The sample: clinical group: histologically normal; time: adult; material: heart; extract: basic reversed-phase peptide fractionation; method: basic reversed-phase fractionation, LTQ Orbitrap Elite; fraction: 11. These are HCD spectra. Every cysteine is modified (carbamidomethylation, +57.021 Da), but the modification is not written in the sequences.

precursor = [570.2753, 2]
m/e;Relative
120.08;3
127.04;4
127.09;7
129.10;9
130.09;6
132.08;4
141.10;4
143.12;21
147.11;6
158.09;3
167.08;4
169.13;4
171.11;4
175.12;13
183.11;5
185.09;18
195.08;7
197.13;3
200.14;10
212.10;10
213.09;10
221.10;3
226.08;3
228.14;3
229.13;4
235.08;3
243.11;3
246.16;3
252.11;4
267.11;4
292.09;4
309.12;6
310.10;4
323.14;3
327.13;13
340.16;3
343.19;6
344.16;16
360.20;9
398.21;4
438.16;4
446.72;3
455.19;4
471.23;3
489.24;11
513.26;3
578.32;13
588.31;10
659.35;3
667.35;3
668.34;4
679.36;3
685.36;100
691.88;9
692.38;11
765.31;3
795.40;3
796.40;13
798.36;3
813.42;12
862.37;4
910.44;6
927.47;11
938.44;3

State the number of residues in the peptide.
10 residues in total.

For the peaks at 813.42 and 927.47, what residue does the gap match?
Between the peaks lies a gap of 114.05, matching asparagine (N), for which the residue mass is 114.04.

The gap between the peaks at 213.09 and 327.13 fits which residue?
The peaks are 114.04 apart, matching asparagine (N) with residue mass 114.04.

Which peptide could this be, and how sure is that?
DPNQPVENAR (0.99)

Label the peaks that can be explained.
158.09 y1-NH3, 169.13 PV-CO internal, 175.12 y1, 185.09 a2, 195.08 b2-H2O, 197.13 PV internal, 212.10 PN internal, 213.09 b2, 229.13 y2-NH3, 243.11 NQ internal, 246.16 y2, 309.12 b3-H2O, 310.10 b3-NH3, 327.13 b3, 340.16 PNQ internal, 343.19 y6²⁺, 360.20 y3, 398.21 y7-H2O²⁺, 438.16 b4-NH3, 455.19 b4, 471.23 y4-H2O, 489.24 y4, 588.31 y5, 667.35 y6-H2O, 668.34 y6-NH3, 685.36 y6, 796.40 y7-NH3, 813.42 y7, 910.44 y8-NH3, 927.47 y8

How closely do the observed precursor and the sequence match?
From the calculated m/z, 570.2756, an error of -0.6 ppm follows.